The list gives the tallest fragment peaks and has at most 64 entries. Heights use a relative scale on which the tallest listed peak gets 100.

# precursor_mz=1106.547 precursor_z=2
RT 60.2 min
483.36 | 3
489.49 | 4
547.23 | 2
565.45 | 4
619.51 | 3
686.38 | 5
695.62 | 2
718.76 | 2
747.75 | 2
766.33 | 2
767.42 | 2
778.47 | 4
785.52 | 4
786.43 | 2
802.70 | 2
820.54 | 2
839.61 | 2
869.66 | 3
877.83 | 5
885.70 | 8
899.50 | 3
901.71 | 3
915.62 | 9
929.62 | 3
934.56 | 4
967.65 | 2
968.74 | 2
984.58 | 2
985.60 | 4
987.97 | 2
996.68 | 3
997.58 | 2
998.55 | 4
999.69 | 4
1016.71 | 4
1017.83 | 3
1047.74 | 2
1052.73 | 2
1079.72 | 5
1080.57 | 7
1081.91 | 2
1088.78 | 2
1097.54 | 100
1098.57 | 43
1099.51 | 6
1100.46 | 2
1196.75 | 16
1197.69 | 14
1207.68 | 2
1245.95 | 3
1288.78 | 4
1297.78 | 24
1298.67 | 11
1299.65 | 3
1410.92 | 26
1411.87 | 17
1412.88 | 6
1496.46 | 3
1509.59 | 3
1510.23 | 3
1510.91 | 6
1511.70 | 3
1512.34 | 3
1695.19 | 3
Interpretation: GYPVTNAVITVPAYFNDSQR
Conf.: 99%
Theoretical neutral mass: 2211.0960 Da; Bond coverage: 6 of 19; Protein: Heat shock 70 kDa protein 1A (HSPA1A, P0DMV8); Organism: Homo sapiens; Precursor neutral mass: 2211.079 Da; Order not fixed by the main ion series: G1-Y2, P3-V8, V11-A13, Y14-F15, N16-R20
Interpreted peaks: 619.51 is y5 | 686.38 is b7-NH3 | 785.52 is b8-NH3 | 786.43 is b8-NH3+i | 915.62 is b9 | 929.62 is y7 | 996.68 is y18^2 | 1016.71 is b10 | 1017.83 is b10+i | 1079.72 is y9-H2O | 1080.57 is y9-NH3 | 1196.75 is y10 | 1197.69 is y10+i | 1297.78 is y11 | 1298.67 is y11+i | 1410.92 is y12 | 1411.87 is y12+i

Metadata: Species of origin: Homo sapiens. Cleavage enzyme: trypsin. Spectra were acquired by CID fragmentation; the instrument was LTQ Orbitrap Velos. Fragment tolerance: 0.5 m/z.